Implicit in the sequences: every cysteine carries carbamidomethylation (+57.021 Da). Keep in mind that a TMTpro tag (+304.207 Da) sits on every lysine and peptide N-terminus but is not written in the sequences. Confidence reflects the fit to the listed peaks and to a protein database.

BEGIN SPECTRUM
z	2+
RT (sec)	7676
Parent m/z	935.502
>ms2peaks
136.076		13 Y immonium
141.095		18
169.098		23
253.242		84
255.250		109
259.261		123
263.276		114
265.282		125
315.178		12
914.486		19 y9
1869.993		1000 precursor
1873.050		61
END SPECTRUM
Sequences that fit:
1. GIGGFGYPAMAAINAR, 60%
Precursor neutral mass: 1868.989 Da

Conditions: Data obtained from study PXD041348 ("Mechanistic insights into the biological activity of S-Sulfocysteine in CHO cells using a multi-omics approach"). The sample was taken from Cricetulus griseus. Sample details: run type: fraction series; strain: CHO-K1 GS; material: cells; extract: tryptic peptides, high pH reversed-phase fraction; fraction: fraction 4. The proteins were cleaved with trypsin. Mass spectrometer: timsTOF Pro.